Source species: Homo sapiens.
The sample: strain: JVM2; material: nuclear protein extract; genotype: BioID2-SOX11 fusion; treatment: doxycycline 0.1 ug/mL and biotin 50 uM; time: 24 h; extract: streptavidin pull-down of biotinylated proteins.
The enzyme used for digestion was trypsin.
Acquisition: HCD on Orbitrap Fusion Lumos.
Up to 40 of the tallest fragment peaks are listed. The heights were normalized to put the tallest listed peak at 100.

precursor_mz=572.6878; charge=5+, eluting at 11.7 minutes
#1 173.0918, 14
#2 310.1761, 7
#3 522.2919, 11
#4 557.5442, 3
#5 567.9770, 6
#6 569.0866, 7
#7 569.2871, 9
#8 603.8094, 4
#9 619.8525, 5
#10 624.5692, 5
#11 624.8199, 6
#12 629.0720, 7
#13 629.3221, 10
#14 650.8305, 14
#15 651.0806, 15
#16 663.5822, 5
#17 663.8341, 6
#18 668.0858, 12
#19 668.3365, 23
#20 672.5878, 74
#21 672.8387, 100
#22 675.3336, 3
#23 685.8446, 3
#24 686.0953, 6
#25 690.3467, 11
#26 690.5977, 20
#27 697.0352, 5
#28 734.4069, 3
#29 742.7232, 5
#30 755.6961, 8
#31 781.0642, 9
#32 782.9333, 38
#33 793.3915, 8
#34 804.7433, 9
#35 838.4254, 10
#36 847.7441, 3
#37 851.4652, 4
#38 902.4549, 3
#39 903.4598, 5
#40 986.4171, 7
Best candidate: TASSTADHSATQHPTQPHRPSQLIYK
Posterior probability: 90%
Mods: none; Error: -1.2 ppm; Cleavages seen: 11 of 25; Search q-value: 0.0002; Species: Homo sapiens; Precursor neutral mass: 2858.403 Da
Peak identities: [(173.0918, "b2"), (310.1761, "y2"), (522.2919, "y13^3+"), (567.9770, "y14^3+"), (569.0866, "precursor-18^5+"), (569.2871, "precursor-17^5+"), (619.8525, "y10^2+"), (697.0352, "y18^3+"), (734.4069, "y12^2+"), (742.7232, "y19^3+"), (781.0642, "y20^3+"), (782.9333, "y13^2+"), (804.7433, "y21^3+"), (838.4254, "y22^3+"), (851.4652, "y14^2+")]